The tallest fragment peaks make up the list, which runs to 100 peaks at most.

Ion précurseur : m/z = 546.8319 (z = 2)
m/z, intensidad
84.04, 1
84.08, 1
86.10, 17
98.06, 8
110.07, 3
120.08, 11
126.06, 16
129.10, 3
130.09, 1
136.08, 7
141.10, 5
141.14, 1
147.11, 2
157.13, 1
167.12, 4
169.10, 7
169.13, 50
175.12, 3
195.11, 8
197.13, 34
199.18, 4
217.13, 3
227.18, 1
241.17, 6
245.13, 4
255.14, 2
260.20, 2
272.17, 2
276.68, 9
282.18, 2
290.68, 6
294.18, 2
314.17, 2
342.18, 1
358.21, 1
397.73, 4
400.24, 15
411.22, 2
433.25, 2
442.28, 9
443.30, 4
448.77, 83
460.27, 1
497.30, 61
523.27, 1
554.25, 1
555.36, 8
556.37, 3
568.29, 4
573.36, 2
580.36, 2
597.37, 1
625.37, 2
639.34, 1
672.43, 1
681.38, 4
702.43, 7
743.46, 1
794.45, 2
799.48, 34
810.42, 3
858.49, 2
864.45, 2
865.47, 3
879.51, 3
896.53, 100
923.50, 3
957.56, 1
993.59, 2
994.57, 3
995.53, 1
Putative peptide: VPPPFLGLPR (99%)
Calculated monoisotopic mass: 1091.6492 Da
Mass error: +0.1 ppm
Share of listed intensity explained: 76%
Source protein: Valine--tRNA ligase (VARS1, P26640)
Species: Homo sapiens
Stretches of unproven order: G7-L8
Assignments: 896.53: y(8); 448.77: y(8)(2+); 497.30: y(9)(2+); 169.13: a(2); 197.13: b(2); 799.48: y(7); 86.10: Imm-L/I; 400.24: y(7)(2+); 120.08: Imm-F; 442.28: y(4); 195.11: int(PP); 555.36: y(5); 702.43: y(6); 245.13: int(PF); 167.12: int(PP-CO); 879.51: y(8)-NH3; 175.12: y(1); 217.13: int(PF-CO); 272.17: y(2); 993.59: y(9); 625.37: int(PPFLGL); 294.18: b(3); 255.14: y(2)-NH3; 342.18: int(PPF); 358.21: int(PFL)

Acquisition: Sample: Homo sapiens. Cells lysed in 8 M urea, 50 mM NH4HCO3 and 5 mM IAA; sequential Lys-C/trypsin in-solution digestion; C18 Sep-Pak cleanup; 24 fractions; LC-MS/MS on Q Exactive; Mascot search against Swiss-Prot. Sample details: run type: fraction series; strain: Hep3B; material: cells; health: hepatocellular carcinoma; method: Q Exactive, data-dependent LC-MS/MS; fraction: fraction 17. The peptide ions were fragmented by HCD.